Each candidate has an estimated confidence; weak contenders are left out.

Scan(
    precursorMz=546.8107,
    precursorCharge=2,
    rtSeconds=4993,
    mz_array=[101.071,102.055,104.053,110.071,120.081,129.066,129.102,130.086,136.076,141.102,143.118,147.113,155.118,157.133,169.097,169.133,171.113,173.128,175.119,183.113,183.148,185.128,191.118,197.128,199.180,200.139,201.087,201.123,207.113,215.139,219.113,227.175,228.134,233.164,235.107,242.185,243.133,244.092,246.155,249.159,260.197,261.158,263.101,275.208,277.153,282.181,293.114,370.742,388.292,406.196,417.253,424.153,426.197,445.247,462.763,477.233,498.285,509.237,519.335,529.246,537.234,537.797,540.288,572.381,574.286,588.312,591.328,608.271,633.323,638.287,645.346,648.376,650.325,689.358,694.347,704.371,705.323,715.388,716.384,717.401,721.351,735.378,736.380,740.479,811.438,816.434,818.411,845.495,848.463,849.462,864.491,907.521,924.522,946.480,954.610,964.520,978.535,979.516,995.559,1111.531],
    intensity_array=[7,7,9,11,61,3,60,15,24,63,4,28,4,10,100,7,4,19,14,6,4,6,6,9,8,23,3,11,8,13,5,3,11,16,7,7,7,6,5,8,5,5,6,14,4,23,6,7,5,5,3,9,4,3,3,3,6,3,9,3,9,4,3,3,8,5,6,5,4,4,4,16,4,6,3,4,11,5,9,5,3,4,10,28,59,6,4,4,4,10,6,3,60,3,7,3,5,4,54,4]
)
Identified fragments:
- 147.113: y1
- 275.208: y2
- 388.292: y3
- 519.335: y4
- 648.376: y5
- 811.438: y6
- 924.522: y7
- 462.763: y7^2+
- 995.559: y8
- 498.285: y8^2+
- 169.097: b2
- 282.181: b3
- 445.247: b4
- 574.286: b5
- 705.323: b6
- 818.411: b7
- 129.102: y1-H2O
- 130.086: y1-NH3
- 978.535: y8-NH3
- 141.102: a2
- 157.133: int(AI-CO)
- 185.128: int(AI)
- 242.185: int(LK)
- 249.159: int(IY-CO)
- 277.153: int(IY)
- 293.114: int(YE)
- 406.196: int(IYE)
- 424.153: int(YEM)
- 477.233: int(AIYE)
- 537.234: int(IYEM)
- 102.055: immonium E
- 104.053: immonium M
- 136.076: immonium Y
Leading candidate: PAIYEMLKK (0.99)
Modified residues: none; Error: +1.8 ppm; Matched intensity: 57%; Bond coverage: 8 of 8; Measured neutral mass: 1091.607 Da; Specificity: one end was not made by the enzyme; Residues whose order the peaks leave open: none

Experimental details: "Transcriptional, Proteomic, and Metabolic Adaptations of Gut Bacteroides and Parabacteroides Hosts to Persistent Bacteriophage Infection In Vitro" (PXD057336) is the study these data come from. The study asks how gut Bacteroides and Parabacteroides hosts adapt to persistent phage infection (crAss-like and other phages), allowing phage and host to coexist. Four phage-host pairs were serially co-cultured with phage, or without phage as controls, for 5 days in FAB medium, with 4 biological replicates each. Cell pellets and culture supernatants were collected at mid-log phase on day 5 for proteomics. Proteolysis: trypsin. The instrument in this experiment was Orbitrap Exploris 480; ions were fragmented by HCD.